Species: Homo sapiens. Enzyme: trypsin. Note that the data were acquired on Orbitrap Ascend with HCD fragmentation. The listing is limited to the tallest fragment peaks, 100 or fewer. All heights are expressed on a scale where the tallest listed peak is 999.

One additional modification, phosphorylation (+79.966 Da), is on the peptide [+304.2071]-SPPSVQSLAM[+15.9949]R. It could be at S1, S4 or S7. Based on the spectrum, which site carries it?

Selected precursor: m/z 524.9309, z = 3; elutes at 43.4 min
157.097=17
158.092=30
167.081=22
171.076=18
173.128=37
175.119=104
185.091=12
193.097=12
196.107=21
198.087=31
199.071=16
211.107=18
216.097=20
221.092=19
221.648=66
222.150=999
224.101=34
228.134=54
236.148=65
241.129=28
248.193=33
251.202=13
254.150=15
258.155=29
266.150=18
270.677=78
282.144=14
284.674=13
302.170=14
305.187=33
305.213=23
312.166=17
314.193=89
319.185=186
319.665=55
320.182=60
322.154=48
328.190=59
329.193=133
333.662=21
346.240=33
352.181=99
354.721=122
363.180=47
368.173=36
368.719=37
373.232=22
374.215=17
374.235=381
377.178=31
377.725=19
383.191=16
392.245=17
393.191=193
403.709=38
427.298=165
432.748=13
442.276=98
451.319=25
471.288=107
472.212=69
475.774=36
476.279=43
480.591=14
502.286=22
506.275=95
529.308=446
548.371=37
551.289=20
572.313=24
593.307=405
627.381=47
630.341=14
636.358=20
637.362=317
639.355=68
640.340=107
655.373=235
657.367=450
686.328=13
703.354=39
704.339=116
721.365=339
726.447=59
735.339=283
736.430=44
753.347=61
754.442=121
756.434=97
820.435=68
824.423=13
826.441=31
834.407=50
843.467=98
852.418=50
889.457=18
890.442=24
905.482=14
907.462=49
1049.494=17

Ion(s) b1 at 472.212, y10++ at 551.289 and y8 at 907.462: match for S1, no match for S4. b1 at 472.212, y5 at 593.307 and y6 at 721.365 can be matched with the modification on S1, but not with it on S7. S1 is the site: [+304.2071]-S[+79.9663]PPSVQSLAM[+15.9949]R.

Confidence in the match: confident
Peak identities: {"y6-CH4SO": 657.367, "y5-CH4SO": 529.308, "y5": 593.307, "y6": 721.365, "b4-H2O": 735.339, "b4-H3PO4": 655.373, "y3": 393.191, "y3-CH4SO": 329.193, "b5-H3PO4": 754.442, "y6-NH3": 704.339, "b2-H3PO4": 471.288, "y1": 175.119, "y6-H2O++": 352.181, "y4-CH4SO": 442.276, "y8-CH4SO": 843.467, "y7-CH4SO": 756.434, "y4": 506.275, "b1": 472.212, "y7": 820.435, "b4": 753.347, "b5-H2O": 834.407, "b5": 852.418, "y8": 907.462, "y2": 322.154, "y6-H2O": 703.354, "y1-NH3": 158.092, "y2-CH4SO": 258.155, "y8-NH3": 890.442, "cleaved tag": 305.213, "y10++": 551.289, "y8-H2O": 889.457, "b7-H2O": 1049.494, "PPS internal": 282.144, "a5": 824.423}